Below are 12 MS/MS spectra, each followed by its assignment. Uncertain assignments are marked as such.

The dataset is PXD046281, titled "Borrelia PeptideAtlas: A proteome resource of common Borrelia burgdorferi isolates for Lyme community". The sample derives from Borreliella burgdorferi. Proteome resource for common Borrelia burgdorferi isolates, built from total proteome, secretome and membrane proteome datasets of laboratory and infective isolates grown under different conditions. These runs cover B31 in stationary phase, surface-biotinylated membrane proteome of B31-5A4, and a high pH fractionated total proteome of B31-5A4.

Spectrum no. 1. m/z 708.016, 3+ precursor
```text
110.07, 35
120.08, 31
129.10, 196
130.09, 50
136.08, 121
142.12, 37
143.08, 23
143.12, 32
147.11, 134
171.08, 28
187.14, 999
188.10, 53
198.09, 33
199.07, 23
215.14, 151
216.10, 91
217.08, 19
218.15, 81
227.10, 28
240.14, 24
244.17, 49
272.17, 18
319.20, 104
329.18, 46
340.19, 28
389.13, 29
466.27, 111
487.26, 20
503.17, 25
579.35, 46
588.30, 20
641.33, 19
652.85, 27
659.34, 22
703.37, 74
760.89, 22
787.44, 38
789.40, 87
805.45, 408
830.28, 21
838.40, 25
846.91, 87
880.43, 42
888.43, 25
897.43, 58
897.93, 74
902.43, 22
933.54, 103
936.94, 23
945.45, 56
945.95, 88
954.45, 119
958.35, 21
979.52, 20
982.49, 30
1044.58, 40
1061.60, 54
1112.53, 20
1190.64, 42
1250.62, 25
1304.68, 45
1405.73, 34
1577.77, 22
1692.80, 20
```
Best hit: TINTN[+0.9840]GDTNEQKPEIFTAK - 0.99
Chemical formula: C90H144N24O35
Peaks accounted for: 147.11 = y1, 218.15 = y2, 319.20 = y3, 466.27 = y4, 579.35 = y5, 805.45 = y7, 933.54 = y8, 1061.60 = y9, 1190.64 = y10, 1304.68 = y11, 652.85 = y11 2+, 1405.73 = y12, 703.37 = y12 2+, 760.89 = y13 2+, 1577.77 = y14, 789.40 = y14 2+, 1692.80 = y15, 846.91 = y15 2+, 897.43 = y16 2+, 954.45 = y17 2+, 215.14 = b2, 329.18 = b3, 902.43 = b16 2+, 129.10 = y1-H2O, 130.09 = y1-NH3, 787.44 = y7-H2O, 1044.58 = y9-NH3, 838.40 = y15-NH3 2+, 888.43 = y16-H2O 2+, 945.45 = y17-H2O 2+, 945.95 = y17-NH3 2+, 187.14 = a2, 188.10 = internal NT-CO, 198.09 = internal NT-H2O, 199.07 = internal TN[+0.9840]-H2O, 216.10 = internal NT, 217.08 = internal TN[+0.9840], 227.10 = internal PE, 340.19 = internal PEI, 389.13 = internal TN[+0.9840]GD, 487.26 = internal PEIF, 588.30 = internal PEIFT, 659.34 = internal PEIFTA, 120.08 = Imm-F, 897.93 = y16 2+ iso1

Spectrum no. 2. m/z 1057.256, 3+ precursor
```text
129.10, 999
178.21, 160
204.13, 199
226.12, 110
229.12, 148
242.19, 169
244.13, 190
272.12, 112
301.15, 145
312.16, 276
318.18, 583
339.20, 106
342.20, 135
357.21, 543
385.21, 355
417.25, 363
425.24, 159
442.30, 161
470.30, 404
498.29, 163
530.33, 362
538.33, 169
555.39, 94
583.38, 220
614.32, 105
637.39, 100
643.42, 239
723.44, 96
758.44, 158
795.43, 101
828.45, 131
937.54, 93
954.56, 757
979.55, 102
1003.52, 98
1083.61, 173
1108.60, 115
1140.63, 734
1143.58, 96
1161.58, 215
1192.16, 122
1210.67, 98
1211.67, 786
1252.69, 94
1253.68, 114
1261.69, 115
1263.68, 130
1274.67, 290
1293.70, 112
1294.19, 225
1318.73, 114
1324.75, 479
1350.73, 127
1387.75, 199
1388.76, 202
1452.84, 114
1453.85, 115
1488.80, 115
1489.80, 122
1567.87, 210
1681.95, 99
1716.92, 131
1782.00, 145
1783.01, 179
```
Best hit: IKDILGM[+15.9949]SEGTIITLDKLAGEPVDILVNGK as its M+1 isotope - 0.99
Chemical formula: C140H242N34O46S
Peaks accounted for: 204.13 = y2, 318.18 = y3, 417.25 = y4, 530.33 = y5, 643.42 = y6, 758.44 = y7, 954.56 = y9, 1083.61 = y10, 1140.63 = y11, 1211.67 = y12, 1324.75 = y13, 1452.84 = y14, 1567.87 = y15, 1782.00 = y17, 1293.70 = y25 2+, 242.19 = b2, 357.21 = b3, 470.30 = b4, 583.38 = b5, 1003.52 = b9, 1161.58 = b11, 1274.67 = b12, 1387.75 = b13, 1488.80 = b14, 1716.92 = b16, 979.55 = b18 2+, 1263.68 = b24 2+, 129.10 = y1-H2O, 301.15 = y3-NH3, 937.54 = y9-NH3, 1261.69 = y25-CH4SO 2+, 339.20 = b3-H2O, 723.44 = b7-CH4SO, 1143.58 = b11-H2O, 1210.67 = b12-CH4SO, 442.30 = a4, 555.39 = a5, 229.12 = internal DI, 244.13 = internal KD, 312.16 = internal PVD, 342.20 = internal DIL, 425.24 = internal PVDI, 538.33 = internal PVDIL, 637.39 = internal PVDILV, 1294.19 = y25 2+ iso1, 1388.76 = b13 iso1, 1453.85 = y14 iso1, 1489.80 = b14 iso1, 1783.01 = y17 iso1

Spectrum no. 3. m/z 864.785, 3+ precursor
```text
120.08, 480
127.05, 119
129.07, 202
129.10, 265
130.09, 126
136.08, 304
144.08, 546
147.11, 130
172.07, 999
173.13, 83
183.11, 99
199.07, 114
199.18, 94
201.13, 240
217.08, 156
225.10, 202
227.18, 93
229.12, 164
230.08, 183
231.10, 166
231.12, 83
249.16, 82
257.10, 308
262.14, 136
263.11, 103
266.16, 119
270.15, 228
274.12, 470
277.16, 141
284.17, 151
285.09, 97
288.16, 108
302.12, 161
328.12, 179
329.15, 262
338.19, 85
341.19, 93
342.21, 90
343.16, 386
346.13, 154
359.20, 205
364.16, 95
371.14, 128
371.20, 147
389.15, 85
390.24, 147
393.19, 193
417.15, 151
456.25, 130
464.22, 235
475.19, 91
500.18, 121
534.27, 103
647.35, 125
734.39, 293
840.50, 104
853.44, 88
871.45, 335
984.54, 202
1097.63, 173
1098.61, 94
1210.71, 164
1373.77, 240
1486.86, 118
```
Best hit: [+42.0106]-QFDTEVNDLLYLIIHSLYSHK as its M+2 isotope - 0.65 / [+42.0106]-QFDTEVN[+0.9840]DLLYLIIHSLYSHK as its M+1 isotope - 0.25 / [+42.0106]-Q[+0.9840]FDTEVNDLLYLIIHSLYSHK as its M+1 isotope - 0.10
Peaks accounted for, assuming the first: 147.11 = y1, 284.17 = y2, 371.20 = y3, 534.27 = y4, 647.35 = y5, 734.39 = y6, 871.45 = y7, 984.54 = y8, 1097.63 = y9, 1210.71 = y10, 1373.77 = y11, 1486.86 = y12, 129.10 = y1-H2O, 130.09 = y1-NH3, 266.16 = y2-H2O, 853.44 = y7-H2O, 329.15 = internal VND, 338.19 = internal IHS, 342.21 = internal DLL, 343.16 = internal EVN, 364.16 = internal FDT, 390.24 = internal LLY, 456.25 = internal NDLL, 120.08 = Imm-F, 136.08 = Imm-Y, 1098.61 = y9 iso1

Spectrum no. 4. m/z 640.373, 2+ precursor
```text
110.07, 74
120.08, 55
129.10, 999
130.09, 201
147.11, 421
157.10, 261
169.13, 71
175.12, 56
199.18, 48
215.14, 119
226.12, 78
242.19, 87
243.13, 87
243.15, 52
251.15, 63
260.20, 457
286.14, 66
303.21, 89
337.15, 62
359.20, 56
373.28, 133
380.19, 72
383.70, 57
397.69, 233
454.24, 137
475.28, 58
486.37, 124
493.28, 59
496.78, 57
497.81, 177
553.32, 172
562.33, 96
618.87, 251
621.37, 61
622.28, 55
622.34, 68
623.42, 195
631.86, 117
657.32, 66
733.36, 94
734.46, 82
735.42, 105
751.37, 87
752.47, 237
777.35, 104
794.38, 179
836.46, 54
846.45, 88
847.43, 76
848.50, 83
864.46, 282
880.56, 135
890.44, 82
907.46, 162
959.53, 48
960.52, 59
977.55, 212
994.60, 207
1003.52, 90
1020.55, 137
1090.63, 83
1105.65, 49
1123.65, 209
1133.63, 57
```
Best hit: [+42.0106]-IENKEHLILK as its M+1 isotope - 0.65 / [+42.0106]-IEN[+0.9840]KEHLILK - 0.25
Peaks accounted for, assuming the first: 147.11 = y1, 260.20 = y2, 373.28 = y3, 486.37 = y4, 623.42 = y5, 752.47 = y6, 880.56 = y7, 994.60 = y8, 497.81 = y8 2+, 1123.65 = y9, 562.33 = y9 2+, 129.10 = y1-H2O, 130.09 = y1-NH3, 242.19 = y2-H2O, 734.46 = y6-H2O, 1105.65 = y9-H2O, 553.32 = y9-H2O 2+, 380.19 = internal EHL, 493.28 = internal EHLI, 110.07 = Imm-H

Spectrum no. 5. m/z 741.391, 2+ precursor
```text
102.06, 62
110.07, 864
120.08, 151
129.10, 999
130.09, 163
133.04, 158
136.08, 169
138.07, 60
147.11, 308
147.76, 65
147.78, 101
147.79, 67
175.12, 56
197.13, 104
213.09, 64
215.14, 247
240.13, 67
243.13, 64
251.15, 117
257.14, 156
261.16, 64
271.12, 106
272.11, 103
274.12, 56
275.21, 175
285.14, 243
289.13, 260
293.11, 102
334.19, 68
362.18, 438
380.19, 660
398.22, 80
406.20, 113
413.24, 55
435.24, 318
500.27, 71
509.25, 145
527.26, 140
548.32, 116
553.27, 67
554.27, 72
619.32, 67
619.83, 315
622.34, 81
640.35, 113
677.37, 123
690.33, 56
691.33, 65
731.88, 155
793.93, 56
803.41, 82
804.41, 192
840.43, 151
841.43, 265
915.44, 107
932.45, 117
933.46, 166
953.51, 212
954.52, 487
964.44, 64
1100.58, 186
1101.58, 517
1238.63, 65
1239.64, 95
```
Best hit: ELHFLYEIC[+57.0215]KK as its M+2 isotope - 0.99
Chemical formula: C69H106N16O18S
Peaks accounted for: 147.11 = y1, 275.21 = y2, 435.24 = y3, 548.32 = y4, 677.37 = y5, 840.43 = y6, 953.51 = y7, 1100.58 = y8, 619.32 = y9 2+, 243.13 = b2, 380.19 = b3, 527.26 = b4, 640.35 = b5, 803.41 = b6, 932.45 = b7, 129.10 = y1-H2O, 130.09 = y1-NH3, 362.18 = b3-H2O, 509.25 = b4-H2O, 622.34 = b5-H2O, 102.06 = a1, 215.14 = a2, 251.15 = internal LH, 257.14 = internal HF-CO, 261.16 = internal FL, 274.12 = internal IC[+57.0215], 285.14 = internal HF, 289.13 = internal C[+57.0215]K, 293.11 = internal YE, 398.22 = internal LHF, 406.20 = internal LYE, 553.27 = internal FLYE, 110.07 = Imm-H, 120.08 = Imm-F, 133.04 = Imm-C(cam), 136.08 = Imm-Y, 554.27 = internal FLYE iso1, 619.83 = y9 2+ iso1, 804.41 = b6 iso1, 841.43 = y6 iso1, 933.46 = b7 iso1, 954.52 = y7 iso1, 1101.58 = y8 iso1

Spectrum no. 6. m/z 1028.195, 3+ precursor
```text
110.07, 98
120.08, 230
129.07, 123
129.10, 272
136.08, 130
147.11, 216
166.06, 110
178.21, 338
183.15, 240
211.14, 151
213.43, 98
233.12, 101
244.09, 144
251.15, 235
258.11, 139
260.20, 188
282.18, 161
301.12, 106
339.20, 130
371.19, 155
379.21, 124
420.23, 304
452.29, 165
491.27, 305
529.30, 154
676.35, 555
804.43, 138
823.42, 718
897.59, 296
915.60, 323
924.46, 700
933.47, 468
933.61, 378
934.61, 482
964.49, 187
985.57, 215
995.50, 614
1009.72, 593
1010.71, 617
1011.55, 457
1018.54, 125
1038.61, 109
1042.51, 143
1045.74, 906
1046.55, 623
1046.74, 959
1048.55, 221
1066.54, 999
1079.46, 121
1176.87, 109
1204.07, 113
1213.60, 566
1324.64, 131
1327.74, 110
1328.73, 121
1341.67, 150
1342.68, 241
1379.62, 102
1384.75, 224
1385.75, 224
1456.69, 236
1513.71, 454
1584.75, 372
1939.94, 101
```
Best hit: TDKALFGAEIPIAGIAGDQFAATFGQAC[+57.0215]LK as its M+1 isotope - 0.99
Chemical formula: C139H217N35O42S
Peaks accounted for: 147.11 = y1, 260.20 = y2, 420.23 = y3, 491.27 = y4, 823.42 = y7, 924.46 = y8, 995.50 = y9, 1066.54 = y10, 1213.60 = y11, 1341.67 = y12, 1456.69 = y13, 1513.71 = y14, 1584.75 = y15, 529.30 = b5, 804.43 = b8, 933.47 = b9, 1046.55 = b10, 1327.74 = b13, 1384.75 = b14, 129.10 = y1-H2O, 1324.64 = y12-NH3, 129.07 = internal GA, 183.15 = internal IP-CO, 211.14 = internal IP, 244.09 = internal DQ, 258.11 = internal GAE, 282.18 = internal PIA, 301.12 = internal GDQ, 339.20 = internal PIAG, 371.19 = internal GAEI, 452.29 = internal PIAGI, 120.08 = Imm-F, 1328.73 = b13 iso1, 1342.68 = y12 iso1, 1385.75 = b14 iso1

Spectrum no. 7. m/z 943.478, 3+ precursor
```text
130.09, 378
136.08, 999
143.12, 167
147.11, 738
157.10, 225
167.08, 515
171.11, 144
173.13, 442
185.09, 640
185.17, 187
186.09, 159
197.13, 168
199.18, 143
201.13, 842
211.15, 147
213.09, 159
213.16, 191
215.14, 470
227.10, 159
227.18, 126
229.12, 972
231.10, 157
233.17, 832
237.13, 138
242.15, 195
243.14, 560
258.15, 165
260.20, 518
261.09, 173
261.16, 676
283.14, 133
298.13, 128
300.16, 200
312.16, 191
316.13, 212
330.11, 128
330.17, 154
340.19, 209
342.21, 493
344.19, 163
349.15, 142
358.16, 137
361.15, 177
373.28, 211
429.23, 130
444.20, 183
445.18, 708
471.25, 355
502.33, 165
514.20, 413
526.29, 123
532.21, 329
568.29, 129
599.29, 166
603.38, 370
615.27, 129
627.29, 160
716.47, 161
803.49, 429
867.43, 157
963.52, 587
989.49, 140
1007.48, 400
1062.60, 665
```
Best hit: LDIESTSNFLPSMESIVC[+57.0215]SLTEILK as its M+2 isotope - 0.95
Chemical formula: C123H204N28O43S2
Peaks accounted for: 147.11 = y1, 260.20 = y2, 373.28 = y3, 502.33 = y4, 603.38 = y5, 716.47 = y6, 803.49 = y7, 963.52 = y8, 1062.60 = y9, 229.12 = b2, 342.21 = b3, 471.25 = b4, 1007.48 = b9, 130.09 = y1-NH3, 201.13 = a2, 298.13 = internal PSM-H2O, 312.16 = internal IES-H2O, 316.13 = internal PSM, 330.17 = internal IES, 344.19 = internal LTE, 349.15 = internal SNF, 358.16 = internal DIE, 361.15 = internal C[+57.0215]SL, 429.23 = internal LPSM, 445.18 = internal PSME, 532.21 = internal PSMES

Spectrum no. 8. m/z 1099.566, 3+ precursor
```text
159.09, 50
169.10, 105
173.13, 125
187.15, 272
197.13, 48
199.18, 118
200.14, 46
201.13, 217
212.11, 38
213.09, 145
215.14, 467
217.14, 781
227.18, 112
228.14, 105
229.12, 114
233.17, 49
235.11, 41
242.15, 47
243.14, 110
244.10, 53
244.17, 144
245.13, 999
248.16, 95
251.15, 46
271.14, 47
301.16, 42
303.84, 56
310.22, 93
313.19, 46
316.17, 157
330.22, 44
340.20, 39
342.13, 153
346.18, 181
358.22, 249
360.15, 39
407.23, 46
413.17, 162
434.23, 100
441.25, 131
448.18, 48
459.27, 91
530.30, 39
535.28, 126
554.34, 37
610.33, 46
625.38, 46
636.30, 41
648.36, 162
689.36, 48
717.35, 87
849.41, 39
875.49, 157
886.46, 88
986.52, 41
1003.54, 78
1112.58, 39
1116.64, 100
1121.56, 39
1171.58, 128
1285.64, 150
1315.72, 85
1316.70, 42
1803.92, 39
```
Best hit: none found

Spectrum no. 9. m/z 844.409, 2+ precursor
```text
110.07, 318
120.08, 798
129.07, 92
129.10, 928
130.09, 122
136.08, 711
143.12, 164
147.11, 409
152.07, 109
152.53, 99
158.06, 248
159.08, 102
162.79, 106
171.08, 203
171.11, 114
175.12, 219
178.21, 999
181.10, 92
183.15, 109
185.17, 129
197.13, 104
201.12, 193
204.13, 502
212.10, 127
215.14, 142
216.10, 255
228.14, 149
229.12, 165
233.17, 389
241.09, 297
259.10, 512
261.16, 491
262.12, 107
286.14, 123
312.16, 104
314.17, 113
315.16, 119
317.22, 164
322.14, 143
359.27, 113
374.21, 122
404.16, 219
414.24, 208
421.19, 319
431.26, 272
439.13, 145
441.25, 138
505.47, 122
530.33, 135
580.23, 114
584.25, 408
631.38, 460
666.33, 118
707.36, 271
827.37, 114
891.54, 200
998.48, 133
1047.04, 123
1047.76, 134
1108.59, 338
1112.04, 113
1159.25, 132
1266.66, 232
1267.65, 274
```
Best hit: [+42.0106]-N[+0.9840]TYGTGC[+57.0215]FLTVNIGK - 0.90
Chemical formula: C74H114N18O25S
Peaks accounted for: 147.11 = y1, 204.13 = y2, 317.22 = y3, 431.26 = y4, 530.33 = y5, 631.38 = y6, 891.54 = y8, 1108.59 = y10, 1266.66 = y12, 580.23 = b5, 129.10 = y1-H2O, 130.09 = y1-NH3, 414.24 = y4-NH3, 216.10 = internal GTG, 315.16 = internal TVN, 322.14 = internal TYG, 421.19 = internal C[+57.0215]FL, 120.08 = Imm-F, 136.08 = Imm-Y, 1267.65 = y12 iso1

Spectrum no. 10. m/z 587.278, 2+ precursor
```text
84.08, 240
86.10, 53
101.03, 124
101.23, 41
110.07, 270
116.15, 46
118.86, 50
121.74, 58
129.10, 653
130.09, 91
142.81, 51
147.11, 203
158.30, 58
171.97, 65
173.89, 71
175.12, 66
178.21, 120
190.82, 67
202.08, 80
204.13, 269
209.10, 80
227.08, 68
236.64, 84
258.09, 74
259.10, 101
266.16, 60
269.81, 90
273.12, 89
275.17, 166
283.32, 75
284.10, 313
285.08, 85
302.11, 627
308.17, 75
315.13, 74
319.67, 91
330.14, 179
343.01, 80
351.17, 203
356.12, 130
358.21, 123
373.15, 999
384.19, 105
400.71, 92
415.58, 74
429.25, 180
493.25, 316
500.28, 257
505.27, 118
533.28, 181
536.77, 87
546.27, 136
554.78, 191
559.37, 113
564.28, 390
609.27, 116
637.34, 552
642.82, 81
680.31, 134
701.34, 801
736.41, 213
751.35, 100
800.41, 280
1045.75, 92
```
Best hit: no reliable match

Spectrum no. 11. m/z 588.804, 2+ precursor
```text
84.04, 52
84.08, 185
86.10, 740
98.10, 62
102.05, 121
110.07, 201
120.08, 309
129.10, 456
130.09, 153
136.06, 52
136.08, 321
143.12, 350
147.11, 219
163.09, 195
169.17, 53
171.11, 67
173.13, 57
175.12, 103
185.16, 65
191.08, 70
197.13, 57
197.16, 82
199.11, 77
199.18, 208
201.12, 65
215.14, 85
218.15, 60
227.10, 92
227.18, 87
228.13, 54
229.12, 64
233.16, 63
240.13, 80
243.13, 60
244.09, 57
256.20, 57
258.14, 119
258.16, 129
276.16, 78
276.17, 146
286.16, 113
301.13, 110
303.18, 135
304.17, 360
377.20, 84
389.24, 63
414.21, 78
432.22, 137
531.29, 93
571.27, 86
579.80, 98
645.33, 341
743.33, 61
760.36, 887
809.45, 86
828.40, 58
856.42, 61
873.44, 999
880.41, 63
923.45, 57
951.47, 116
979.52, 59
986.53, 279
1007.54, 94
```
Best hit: not identified

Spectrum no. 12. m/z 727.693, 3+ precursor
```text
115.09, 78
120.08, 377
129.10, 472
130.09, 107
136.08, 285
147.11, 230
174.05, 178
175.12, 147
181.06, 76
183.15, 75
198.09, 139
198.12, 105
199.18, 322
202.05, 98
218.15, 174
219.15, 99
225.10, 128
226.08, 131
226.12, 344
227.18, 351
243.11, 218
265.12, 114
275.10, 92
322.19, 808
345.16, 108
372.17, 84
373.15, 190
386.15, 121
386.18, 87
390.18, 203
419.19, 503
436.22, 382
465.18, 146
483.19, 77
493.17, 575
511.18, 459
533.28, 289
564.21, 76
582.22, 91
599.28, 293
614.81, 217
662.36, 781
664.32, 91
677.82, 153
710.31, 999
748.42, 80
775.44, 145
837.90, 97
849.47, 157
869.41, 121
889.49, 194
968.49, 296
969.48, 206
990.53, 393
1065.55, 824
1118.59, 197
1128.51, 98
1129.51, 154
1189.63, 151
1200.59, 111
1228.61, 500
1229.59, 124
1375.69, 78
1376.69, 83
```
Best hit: unknown